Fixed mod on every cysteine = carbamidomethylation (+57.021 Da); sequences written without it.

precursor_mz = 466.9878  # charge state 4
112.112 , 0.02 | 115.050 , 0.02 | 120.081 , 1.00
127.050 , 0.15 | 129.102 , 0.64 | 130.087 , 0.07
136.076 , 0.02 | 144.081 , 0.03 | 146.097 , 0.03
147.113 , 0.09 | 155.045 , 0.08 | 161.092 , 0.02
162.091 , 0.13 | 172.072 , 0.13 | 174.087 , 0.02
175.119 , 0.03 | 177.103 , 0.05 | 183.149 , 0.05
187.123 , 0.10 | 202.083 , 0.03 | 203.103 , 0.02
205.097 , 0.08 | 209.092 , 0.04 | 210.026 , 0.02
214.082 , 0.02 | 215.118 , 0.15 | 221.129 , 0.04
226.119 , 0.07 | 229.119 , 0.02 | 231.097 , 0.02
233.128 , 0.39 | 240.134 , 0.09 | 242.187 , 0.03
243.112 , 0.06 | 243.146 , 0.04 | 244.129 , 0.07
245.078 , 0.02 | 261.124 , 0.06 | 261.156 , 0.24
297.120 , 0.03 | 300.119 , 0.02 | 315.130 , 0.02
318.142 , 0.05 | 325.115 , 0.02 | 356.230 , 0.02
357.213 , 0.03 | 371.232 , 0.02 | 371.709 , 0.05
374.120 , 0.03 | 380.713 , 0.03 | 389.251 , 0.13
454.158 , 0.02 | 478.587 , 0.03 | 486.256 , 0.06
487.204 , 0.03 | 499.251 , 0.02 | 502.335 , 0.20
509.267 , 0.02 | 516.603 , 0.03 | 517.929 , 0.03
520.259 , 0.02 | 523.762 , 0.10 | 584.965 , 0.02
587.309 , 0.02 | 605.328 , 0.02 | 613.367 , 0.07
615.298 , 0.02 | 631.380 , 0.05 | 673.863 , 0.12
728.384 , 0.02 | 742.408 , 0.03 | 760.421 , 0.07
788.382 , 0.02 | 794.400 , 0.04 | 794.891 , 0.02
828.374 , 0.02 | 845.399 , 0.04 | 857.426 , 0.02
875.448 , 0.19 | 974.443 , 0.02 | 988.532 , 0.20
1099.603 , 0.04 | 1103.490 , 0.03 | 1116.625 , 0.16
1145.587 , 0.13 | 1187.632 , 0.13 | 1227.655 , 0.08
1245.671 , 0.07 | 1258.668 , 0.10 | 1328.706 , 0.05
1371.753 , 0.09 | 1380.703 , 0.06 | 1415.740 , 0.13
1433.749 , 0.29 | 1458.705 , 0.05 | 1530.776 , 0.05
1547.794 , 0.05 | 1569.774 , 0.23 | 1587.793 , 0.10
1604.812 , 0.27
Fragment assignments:
y1 +K	147.113
y2 +N	261.156
y3 +K	389.251
y4 +L	502.335
y5 +E	631.380
y6 +E	760.421
y6++	380.713
y7 +D	875.448
y8 +L	988.532
y9 +K	1116.625
y10 +E	1245.671
y11++ +T	673.863
y12 +S	1433.749
y12+++	478.587
y13 +N	1547.794
y13+++	516.603
b2 +[+42.0106]-AF	261.124
b3 +G	318.142
y1-H2O	129.102
y1-NH3	130.087
y2-H2O	243.146
y2-NH3	244.129
y5-H2O	613.367
y6-H2O	742.408
y6-H2O++	371.709
y8-NH3++	486.256
y9-NH3	1099.603
y10-H2O	1227.655
y11-H2O	1328.706
y12-H2O	1415.740
y13-NH3	1530.776
y14-NH3	1587.793
y14-NH3++	794.400
b2-H2O	243.112
a2	233.128
internal GN	172.072
internal NS-CO	174.087
internal FG-CO	177.103
internal NS	202.083
internal TE-CO	203.103
internal FG	205.097
internal LD	229.119
internal TE	231.097
internal KL	242.187
internal DE	245.078
internal LKN	356.230
internal KLD	357.213
internal EKL	371.232
internal DEE	374.120
internal LDEE	487.204
immonium F	120.081
Possible sequences:
- [+42.0106]-AFGNSTEKLDEELKNK 80%
Neutral mass: 1863.922 Da

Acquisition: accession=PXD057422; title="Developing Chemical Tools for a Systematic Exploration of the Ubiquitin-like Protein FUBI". Sample from Homo sapiens. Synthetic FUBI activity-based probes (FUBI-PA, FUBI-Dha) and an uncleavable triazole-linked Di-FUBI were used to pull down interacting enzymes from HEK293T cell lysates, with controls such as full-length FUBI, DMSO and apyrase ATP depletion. Experimental condition: strain: HEK293T; material: cell lysate pulldown; extract: neutravidin affinity pulldown. The protease here was trypsin. Spectra were acquired on Orbitrap Exploris 480. Note that fragments of known charge are reported as if singly charged.